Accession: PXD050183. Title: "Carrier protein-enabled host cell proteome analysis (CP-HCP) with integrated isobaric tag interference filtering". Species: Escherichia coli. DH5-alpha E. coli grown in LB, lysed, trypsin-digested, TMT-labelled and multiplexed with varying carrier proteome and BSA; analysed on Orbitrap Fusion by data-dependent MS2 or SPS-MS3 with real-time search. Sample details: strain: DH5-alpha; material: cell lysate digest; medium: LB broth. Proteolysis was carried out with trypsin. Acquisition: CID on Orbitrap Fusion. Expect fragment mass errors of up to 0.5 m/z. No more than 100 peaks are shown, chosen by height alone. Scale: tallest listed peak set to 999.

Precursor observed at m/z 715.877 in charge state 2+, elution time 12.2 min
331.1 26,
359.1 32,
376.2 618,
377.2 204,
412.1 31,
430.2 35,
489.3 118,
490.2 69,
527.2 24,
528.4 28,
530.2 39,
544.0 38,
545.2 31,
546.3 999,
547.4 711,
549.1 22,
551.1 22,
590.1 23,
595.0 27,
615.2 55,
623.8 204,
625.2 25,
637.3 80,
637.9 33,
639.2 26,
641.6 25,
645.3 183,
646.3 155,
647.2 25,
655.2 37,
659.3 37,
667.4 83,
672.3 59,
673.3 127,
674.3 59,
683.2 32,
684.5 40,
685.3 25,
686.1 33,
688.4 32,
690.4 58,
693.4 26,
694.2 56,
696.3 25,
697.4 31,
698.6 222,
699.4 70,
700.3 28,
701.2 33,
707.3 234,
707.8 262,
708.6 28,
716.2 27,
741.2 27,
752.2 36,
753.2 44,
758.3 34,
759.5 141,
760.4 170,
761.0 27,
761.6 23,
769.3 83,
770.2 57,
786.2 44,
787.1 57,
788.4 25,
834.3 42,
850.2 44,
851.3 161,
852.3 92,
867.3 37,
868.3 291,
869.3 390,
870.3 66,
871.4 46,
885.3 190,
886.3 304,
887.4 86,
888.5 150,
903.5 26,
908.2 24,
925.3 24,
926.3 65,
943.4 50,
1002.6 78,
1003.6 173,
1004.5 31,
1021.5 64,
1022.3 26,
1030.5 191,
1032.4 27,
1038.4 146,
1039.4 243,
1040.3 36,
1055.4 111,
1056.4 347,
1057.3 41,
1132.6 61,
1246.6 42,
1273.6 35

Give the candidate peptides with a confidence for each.
GQNEDQNVGIK(+229.16) - 99%

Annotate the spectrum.
m/z 376.2: y1
m/z 377.2: y1 isotope
m/z 412.1: b4-NH3
m/z 489.3: y2
m/z 527.2: b5-NH3
m/z 528.4: y3-H2O
m/z 546.3: y3
m/z 623.8: y9 2+
m/z 645.3: y4
m/z 655.2: b6-NH3
m/z 672.3: b6
m/z 707.8: parent-NH3 2+
m/z 758.3: a7
m/z 759.5: y5
m/z 769.3: b7-NH3
m/z 786.2: b7
m/z 867.3: b8-H2O
m/z 868.3: b8-NH3
m/z 885.3: b8
m/z 925.3: b9-NH3
m/z 1002.6: y7
m/z 1038.4: b10-NH3
m/z 1055.4: b10

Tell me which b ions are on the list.
b6, b7, b8 and b10.